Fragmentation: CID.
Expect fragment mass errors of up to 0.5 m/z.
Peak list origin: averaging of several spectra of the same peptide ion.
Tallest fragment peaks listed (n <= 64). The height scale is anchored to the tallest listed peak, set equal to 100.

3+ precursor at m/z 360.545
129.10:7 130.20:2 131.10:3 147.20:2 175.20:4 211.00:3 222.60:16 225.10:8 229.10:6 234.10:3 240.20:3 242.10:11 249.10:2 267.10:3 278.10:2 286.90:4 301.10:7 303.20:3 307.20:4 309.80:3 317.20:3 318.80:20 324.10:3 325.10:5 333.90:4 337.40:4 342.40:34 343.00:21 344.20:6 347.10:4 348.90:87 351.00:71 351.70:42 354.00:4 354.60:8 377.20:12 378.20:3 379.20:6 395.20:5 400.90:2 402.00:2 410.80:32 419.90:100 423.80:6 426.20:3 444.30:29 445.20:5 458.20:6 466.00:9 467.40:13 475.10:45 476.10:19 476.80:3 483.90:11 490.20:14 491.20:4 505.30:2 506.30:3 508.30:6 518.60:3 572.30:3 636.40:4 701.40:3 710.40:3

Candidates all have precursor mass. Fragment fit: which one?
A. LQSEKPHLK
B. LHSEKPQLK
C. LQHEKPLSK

Which one? C, LQHEKPLSK. Per candidate, the matched b and y ions number 9 for A, 8 for B and 18 for C.

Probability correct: 0.99
Labelled peaks: y7++ (419.90) | y6++ (351.70) | y6-H2O++ (342.40) | y4 (444.30) | b5++ (318.80) | y4++ (222.60) | b4-H2O (490.20) | b8++ (467.40) | y8++ (483.90) | b2 (242.10) | prec-H2O+++ (354.60) | b2-NH3 (225.10) | b4 (508.30) | b3 (379.20) | y4 isotope (445.20) | b4-H2O isotope (491.20) | b5 (636.40) | y5 (572.30) | y2 (234.10) | y6 (701.40) | y1 (147.20)